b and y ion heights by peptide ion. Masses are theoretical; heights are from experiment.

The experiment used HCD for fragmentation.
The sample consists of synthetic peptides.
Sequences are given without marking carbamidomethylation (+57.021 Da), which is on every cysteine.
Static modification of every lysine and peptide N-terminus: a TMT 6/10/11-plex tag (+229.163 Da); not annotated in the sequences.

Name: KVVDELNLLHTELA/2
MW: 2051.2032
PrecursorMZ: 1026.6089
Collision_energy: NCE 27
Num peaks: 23
203.1390 2 y2
433.2293 2 y4
570.2882 65 y5
587.4281 8 b1
628.8843 21 b7++
683.3723 14 y6
685.4264 52 b8++
741.9684 65 b9++
785.5649 7 b3
810.4979 81 b10++
861.0217 50 b11++
900.5919 32 b4
910.4993 4 y8
925.5430 100 b12++
982.0851 92 b13++
1023.5833 3 y9
1029.6345 7 b5
1142.7185 6 b6
1152.6259 7 y10
1256.7615 11 b7
1267.6528 2 y11
1369.8456 23 b8
1482.9296 35 b9

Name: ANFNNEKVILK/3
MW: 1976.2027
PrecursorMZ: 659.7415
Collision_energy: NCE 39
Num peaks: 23
301.2073 53 b1
376.2757 100 y1
415.2502 40 b2
489.3598 63 y2
529.8887 36 y5++
562.3187 17 b3
594.4100 9 y6++
602.4438 51 y3
638.8561 58 b7++
651.4315 11 y7++
676.3616 17 b4
688.3903 42 b8++
701.5123 31 y4
708.4529 10 y8++
744.9324 29 b9++
781.9872 11 y9++
790.4045 13 b5
801.4744 15 b10++
839.0086 13 y10++
919.4471 17 b6
1058.7701 3 y5
1276.7050 1 b7
1375.7734 1 b8

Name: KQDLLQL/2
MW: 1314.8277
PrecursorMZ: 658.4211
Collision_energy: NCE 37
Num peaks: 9
132.1019 3 y1
260.1605 7 y2
472.3025 100 b4++
528.8445 72 b5++
587.4281 10 b1
592.8738 45 b6++
830.5136 28 b3
943.5977 14 b4
1056.6818 10 b5

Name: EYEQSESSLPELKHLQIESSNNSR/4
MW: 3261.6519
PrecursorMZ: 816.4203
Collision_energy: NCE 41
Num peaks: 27
175.1190 32 y1
262.1510 7 y2
359.2128 46 b1
376.1939 6 y3
490.2368 4 y4
522.2761 68 b2
577.2689 11 y5
642.8182 2 y11++
651.3187 100 b3
661.0270 3 y15+++
664.3009 38 y6
779.3773 76 b4
793.3435 29 y7
821.4471 12 y12++
866.4093 33 b5
877.9892 11 y13++
906.4276 29 y8
942.5104 5 y14++
990.0223 3 b13++
991.0369 50 y15++
995.4519 25 b6
1034.4861 26 y9
1082.4840 15 b7
1147.5702 19 y10
1169.5160 13 b8
1282.6001 4 b9
1284.6292 18 y11

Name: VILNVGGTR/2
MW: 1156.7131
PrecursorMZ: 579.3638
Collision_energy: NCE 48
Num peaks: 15
175.1190 63 y1
276.1666 6 y2
329.2386 100 b1
333.1881 7 y3
390.2096 15 y4
442.3227 79 b2
489.2780 12 y5
555.4067 46 b3
603.3209 10 y6
669.4497 48 b4
716.4050 13 y7
768.5181 3 b5
825.5396 3 b6
829.4890 17 y8
882.5610 2 b7

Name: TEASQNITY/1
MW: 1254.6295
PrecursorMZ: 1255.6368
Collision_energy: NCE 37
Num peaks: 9
283.1288 3 y2
331.2179 31 b1
460.2605 94 b2
531.2976 61 b3
618.3297 52 b4
746.3882 62 b5
860.4312 100 b6
973.5152 12 b7
1074.5629 3 b8

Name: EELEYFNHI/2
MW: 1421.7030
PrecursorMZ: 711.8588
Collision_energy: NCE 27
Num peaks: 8
269.1608 62 y2
383.2037 19 y3
646.3115 100 b8++
693.3355 6 y5
730.3821 31 b4
893.4454 25 b5
1040.5138 19 b6
1154.5568 56 b7

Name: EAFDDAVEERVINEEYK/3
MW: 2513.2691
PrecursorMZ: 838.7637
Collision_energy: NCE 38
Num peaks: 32
359.2128 81 b1
376.2757 56 y1
430.2499 43 b2
539.3391 54 y2
577.3184 23 b3
640.3640 31 y8++
668.3817 34 y3
692.3453 64 b4
696.3356 24 b10++
704.8853 84 y9++
745.8699 4 b11++
769.4066 5 y10++
797.4243 20 y4
802.4119 3 b12++
807.3722 100 b5
818.9408 5 y11++
854.4594 90 y12++
859.4333 6 b13++
878.4093 50 b6
911.4672 34 y5
911.9728 36 y13++
923.9547 8 b14++
969.4863 6 y14++
977.4777 30 b7
988.4760 12 b15++
1024.5513 20 y6
1043.0205 9 y15++
1070.0076 7 b16++
1078.5391 25 y16++
1106.5204 23 b8
1123.6196 16 y7
1235.5630 7 b9

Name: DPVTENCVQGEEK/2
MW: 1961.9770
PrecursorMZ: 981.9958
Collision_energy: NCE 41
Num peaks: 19
345.1971 100 b1
376.2757 27 y1
442.2499 18 b2
505.3183 16 y2
541.3184 17 b3
634.3609 5 y3
642.3660 7 b4
691.3824 22 y4
771.4086 9 b5
819.4410 10 y5
885.4515 8 b6
918.5094 5 y6
1045.4822 6 b7
1078.5400 3 y7
1144.5505 2 b8
1192.5830 3 y8
1321.6255 1 y9
1422.6732 1 y10
1618.7944 1 y12

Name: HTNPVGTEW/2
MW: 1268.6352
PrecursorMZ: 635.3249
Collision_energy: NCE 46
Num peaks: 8
205.0972 12 y1
340.1899 15 b4++
367.2291 40 b1
468.2768 27 b2
582.3197 100 b3
679.3725 11 b4
778.4409 3 b5
835.4623 2 b6

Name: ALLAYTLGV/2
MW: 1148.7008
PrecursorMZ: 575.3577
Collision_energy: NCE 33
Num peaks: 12
118.0863 5 y1
175.1077 23 y2
288.1918 11 y3
301.2073 3 b1
389.2395 1 y4
414.2914 11 b2
527.3754 36 b3
598.4125 100 b4
761.4759 67 b5
862.5236 79 b6
975.6076 4 b7
1032.6292 7 b8